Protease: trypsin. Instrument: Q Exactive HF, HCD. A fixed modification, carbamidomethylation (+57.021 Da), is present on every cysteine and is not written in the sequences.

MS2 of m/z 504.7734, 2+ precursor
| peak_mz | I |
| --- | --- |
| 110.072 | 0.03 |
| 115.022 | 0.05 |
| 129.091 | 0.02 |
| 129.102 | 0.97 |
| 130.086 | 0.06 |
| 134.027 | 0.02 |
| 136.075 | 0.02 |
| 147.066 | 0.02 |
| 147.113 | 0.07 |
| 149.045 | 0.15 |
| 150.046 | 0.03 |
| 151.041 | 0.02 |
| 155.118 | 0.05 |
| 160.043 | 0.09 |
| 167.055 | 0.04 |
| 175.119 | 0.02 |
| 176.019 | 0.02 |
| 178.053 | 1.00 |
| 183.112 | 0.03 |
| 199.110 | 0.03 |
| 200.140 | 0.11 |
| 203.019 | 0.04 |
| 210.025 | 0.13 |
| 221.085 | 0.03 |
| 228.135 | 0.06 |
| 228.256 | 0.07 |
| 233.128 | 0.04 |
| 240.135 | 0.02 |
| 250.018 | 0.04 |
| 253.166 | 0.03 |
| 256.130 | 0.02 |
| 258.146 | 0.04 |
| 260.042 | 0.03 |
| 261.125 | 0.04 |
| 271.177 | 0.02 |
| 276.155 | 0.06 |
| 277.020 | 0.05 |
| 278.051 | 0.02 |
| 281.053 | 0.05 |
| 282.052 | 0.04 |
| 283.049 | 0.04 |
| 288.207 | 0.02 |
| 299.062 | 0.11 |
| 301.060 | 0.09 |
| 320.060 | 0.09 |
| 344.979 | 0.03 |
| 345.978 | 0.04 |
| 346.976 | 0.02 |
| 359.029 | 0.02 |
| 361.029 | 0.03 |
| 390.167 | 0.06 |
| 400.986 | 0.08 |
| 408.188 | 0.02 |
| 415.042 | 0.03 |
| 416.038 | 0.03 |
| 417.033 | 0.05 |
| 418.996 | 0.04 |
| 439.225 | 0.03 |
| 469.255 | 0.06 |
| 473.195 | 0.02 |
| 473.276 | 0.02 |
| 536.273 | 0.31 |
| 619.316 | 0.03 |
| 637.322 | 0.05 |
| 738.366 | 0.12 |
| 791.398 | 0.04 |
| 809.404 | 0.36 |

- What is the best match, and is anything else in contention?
    AKATTPYEK (prob. 99%)

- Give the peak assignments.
  129.102 -> y1-H2O+, 130.086 -> y1-NH3+, 136.075 -> imm. Y, 147.113 -> y1+, 183.112 -> b2-NH3+, 200.140 -> b2+, 228.135 -> b5-H2O++, 253.166 -> b3-H2O+, 258.146 -> y2-H2O+, 271.177 -> b3+, 276.155 -> y2+, 390.167 -> int. PYE, 439.225 -> y3+, 469.255 -> y8++, 473.276 -> b5+, 536.273 -> y4+, 619.316 -> y5-H2O+, 637.322 -> y5+, 738.366 -> y6+, 791.398 -> y7-H2O+, 809.404 -> y7+

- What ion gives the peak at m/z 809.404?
  m/z 809.404 = y7+; the last 7 residues (ATTPYEK), charge 1+.

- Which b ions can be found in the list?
  b2, b3 and b5.